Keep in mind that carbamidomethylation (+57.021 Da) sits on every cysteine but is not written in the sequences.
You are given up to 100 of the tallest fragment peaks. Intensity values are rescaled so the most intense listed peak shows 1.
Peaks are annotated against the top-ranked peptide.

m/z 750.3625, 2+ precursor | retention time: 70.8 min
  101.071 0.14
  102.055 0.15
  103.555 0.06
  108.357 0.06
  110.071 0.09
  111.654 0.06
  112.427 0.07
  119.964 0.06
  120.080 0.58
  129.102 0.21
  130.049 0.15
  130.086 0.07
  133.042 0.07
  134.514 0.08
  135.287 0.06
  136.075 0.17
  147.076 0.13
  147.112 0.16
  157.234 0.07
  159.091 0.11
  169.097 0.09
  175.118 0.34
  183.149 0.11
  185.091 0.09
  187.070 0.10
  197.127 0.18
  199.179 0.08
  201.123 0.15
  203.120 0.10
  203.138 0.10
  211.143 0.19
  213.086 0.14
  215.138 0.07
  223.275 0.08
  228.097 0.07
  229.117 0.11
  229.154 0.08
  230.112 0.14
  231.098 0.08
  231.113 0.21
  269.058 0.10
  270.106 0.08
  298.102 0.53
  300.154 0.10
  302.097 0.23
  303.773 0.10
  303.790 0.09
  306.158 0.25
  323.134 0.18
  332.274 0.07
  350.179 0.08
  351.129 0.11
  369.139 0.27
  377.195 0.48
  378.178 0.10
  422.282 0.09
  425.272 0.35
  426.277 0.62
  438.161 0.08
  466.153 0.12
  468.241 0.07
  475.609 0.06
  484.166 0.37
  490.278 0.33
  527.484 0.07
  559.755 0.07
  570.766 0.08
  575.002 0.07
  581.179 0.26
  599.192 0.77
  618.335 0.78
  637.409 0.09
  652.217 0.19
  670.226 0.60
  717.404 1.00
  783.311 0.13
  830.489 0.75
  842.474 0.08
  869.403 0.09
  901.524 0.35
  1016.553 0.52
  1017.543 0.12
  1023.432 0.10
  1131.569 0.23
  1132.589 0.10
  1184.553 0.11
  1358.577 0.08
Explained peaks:
- 175.118: y1 +R
- 306.158: y2 +M
- 377.195: y3 +A
- 490.278: y4 +I
- 618.335: y5 +Q
- 717.404: y6 +V
- 830.489: y7 +L
- 901.524: y8 +A
- 1016.553: y9 +D
- 1131.569: y10 +D
- 298.102: b3 +(-17.03)-QGE
- 369.139: b4 +A
- 484.166: b5 +D
- 599.192: b6 +D
- 670.226: b7 +A
- 783.311: b8 +L
- 351.129: b4-H2O
- 466.153: b5-H2O
- 581.179: b6-H2O
- 652.217: b7-H2O
- 270.106: a3
- 187.070: internal GE
- 300.154: internal DAL
- 302.097: internal ADD
- 101.071: imm Q
- 102.055: imm E
Candidate: (-17.03)-QGEADDALVQIAMR
Reliability: firm, 99%
Chemical formula: C62H102N18O23S
Monoisotopic mass: 1498.7086 Da
Precursor mass error: +1.2 ppm
Share of listed intensity explained: 55%
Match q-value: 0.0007
Measured neutral mass: 1498.710 Da

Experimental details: The sample was obtained from Actinia fragacea. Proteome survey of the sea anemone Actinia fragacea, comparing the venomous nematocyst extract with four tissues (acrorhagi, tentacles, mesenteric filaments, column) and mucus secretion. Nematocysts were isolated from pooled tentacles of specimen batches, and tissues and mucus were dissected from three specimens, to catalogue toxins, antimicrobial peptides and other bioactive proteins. Experimental condition: extract: SDT buffer protein extract, trypsin digest. The proteins were cleaved with trypsin. Tandem mass spectra were obtained on Q Exactive HF by means of HCD fragmentation.